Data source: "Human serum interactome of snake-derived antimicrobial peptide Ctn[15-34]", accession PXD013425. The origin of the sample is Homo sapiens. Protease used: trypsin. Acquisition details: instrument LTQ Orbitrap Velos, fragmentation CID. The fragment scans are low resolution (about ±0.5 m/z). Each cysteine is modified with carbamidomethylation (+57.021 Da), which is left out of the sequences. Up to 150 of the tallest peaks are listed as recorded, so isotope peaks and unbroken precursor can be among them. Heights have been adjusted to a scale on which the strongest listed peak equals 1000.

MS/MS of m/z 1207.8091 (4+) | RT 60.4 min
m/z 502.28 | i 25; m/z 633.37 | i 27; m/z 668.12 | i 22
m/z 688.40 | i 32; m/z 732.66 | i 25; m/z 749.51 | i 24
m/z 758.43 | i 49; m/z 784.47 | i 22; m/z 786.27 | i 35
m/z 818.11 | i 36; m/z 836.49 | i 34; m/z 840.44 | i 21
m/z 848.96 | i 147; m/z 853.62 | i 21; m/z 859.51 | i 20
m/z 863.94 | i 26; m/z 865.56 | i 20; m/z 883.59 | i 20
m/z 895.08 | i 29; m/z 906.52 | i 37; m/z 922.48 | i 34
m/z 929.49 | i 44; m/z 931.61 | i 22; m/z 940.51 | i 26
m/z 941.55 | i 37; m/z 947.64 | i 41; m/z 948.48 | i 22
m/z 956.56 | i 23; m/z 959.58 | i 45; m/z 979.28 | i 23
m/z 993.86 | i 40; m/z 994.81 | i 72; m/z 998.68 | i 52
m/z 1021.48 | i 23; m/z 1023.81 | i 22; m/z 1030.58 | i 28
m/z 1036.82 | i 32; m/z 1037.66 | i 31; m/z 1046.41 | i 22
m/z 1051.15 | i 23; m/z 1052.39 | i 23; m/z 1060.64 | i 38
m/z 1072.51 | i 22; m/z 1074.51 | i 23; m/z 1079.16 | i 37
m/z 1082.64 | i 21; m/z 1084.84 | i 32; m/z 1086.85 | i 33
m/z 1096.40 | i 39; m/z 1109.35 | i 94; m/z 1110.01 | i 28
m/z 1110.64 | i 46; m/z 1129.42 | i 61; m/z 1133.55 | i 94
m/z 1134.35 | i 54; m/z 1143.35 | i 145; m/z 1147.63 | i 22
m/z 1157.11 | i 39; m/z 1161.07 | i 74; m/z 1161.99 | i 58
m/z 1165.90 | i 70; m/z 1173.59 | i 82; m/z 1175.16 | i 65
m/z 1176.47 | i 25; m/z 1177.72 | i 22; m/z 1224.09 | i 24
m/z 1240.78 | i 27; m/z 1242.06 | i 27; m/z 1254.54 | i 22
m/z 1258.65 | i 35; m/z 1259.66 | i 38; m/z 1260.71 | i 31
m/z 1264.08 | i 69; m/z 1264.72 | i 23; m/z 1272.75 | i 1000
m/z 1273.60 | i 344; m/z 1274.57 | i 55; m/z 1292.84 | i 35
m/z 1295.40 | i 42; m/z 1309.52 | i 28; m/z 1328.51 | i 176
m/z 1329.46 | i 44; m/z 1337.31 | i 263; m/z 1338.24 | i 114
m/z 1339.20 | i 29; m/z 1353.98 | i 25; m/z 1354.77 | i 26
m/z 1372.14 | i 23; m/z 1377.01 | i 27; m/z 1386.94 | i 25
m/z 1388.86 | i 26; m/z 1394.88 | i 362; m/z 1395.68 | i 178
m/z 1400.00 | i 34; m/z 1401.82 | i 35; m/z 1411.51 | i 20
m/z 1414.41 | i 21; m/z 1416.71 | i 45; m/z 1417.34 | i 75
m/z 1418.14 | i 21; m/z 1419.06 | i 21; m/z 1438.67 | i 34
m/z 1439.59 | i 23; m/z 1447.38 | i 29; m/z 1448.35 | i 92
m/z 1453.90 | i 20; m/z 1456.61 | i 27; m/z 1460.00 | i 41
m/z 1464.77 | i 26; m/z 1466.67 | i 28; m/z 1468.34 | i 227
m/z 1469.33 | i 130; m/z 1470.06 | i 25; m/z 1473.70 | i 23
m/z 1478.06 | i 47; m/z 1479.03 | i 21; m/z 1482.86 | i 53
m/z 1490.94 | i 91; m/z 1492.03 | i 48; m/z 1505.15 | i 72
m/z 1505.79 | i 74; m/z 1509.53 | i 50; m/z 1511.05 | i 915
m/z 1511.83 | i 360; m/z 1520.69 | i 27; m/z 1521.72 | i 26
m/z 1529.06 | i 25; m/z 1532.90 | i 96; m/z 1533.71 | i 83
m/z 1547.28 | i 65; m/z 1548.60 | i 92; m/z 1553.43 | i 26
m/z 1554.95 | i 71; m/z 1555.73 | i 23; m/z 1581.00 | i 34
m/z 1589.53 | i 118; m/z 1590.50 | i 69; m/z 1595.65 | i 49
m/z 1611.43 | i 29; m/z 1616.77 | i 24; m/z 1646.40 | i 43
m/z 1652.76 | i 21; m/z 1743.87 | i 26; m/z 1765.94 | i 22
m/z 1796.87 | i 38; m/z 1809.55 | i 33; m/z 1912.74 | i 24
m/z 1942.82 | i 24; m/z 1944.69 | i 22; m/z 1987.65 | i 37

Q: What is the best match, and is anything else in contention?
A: AVQPGETYTYKWNILEFDEPTENDAQCLTRPYYSDVDIMR
P(correct): 0.99

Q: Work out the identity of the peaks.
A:
y5	633.37
y21+++	848.96
y18++	1109.35
b10	1110.64
b19++ or y9-H2O	1143.35
y19++	1173.59
y10	1258.65
y21++	1272.75
y22++	1337.31
y23++	1394.88
y24++	1468.34
y37+++	1511.05
y25++	1532.90
y26++	1589.53

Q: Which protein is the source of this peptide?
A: Coagulation factor V (F5, P12259), residues 474 to 513.

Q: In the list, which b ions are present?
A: b10.

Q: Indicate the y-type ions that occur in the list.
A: y5, y10, y18, y19, y21, y22, y23, y24, y25, y26 and y37.